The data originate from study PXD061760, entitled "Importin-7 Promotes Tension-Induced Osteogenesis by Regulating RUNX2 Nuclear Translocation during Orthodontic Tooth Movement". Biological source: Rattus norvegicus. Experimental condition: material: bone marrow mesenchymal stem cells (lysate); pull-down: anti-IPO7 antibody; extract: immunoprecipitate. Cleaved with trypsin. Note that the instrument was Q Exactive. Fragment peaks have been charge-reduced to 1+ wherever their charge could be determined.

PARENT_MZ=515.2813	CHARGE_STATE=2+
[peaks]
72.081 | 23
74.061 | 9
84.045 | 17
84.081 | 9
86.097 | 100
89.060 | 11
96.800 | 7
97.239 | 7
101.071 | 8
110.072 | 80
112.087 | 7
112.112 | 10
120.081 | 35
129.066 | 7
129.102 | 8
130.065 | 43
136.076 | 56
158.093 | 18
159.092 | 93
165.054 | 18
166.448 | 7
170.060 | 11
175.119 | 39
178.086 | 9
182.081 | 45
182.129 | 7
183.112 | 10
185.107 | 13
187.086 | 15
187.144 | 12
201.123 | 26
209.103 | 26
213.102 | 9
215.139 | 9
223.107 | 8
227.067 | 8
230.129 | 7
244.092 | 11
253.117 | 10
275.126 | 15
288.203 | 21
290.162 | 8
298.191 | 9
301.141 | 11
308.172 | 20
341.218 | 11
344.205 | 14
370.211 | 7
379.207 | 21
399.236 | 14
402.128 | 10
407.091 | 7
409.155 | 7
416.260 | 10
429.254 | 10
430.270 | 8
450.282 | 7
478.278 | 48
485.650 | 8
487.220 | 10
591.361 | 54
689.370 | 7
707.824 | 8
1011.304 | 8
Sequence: HAVAVIWAY
Assignment confidence: near certain, 99%
PTMs: none
Mass error: +3.6 ppm
Bonds covered: 7 of 8
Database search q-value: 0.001
Taxon: Rattus norvegicus
Precursor neutral mass: 1028.548 Da
Order taken from the database: H1-A2
Interpreted peaks:
72.081,Imm-V
86.097,Imm-L/I
110.072,Imm-H
136.076,Imm-Y
159.092,Imm-W
182.081,y1
209.103,b2
253.117,y2
290.162,b3-H2O
308.172,b3
341.218,internal AVAV
379.207,b4
399.236,internal VIW
450.282,a5
478.278,b5
591.361,b6